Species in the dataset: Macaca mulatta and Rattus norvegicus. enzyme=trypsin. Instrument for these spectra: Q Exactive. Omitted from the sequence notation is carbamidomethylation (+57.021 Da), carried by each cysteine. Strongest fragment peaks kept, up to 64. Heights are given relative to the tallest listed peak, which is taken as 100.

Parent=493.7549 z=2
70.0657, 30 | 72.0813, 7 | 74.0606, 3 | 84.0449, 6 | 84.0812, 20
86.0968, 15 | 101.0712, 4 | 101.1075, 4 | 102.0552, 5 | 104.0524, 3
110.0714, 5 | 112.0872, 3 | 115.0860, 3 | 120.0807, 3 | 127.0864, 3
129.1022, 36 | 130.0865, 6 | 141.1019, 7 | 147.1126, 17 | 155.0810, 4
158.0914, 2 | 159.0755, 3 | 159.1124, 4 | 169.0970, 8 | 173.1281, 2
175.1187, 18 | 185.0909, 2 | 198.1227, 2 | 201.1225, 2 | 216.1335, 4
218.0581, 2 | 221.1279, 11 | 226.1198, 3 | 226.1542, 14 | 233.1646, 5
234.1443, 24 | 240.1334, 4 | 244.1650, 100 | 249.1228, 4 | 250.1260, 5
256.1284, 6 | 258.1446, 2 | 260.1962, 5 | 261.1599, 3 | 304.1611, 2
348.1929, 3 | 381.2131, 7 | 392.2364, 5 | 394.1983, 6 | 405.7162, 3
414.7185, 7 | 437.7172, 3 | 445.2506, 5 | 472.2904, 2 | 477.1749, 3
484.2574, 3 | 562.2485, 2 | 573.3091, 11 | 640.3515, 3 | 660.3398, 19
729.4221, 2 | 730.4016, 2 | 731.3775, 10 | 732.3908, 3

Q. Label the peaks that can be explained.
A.
175.12  y1+ +R
445.25  y5+
573.31  y7+ +GA
660.34  y8+ +S
731.38  y9+ +A
414.72  y10++ +P
159.08  b2+ +TG
256.13  b3+ +P
158.09  y1-NH3+
405.72  y10-H2O++
74.06  a1+
226.12  int GPA
70.07  immonium P
112.09  immonium R-NH3

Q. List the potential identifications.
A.
1. TGPASGAGAAAR: 0.99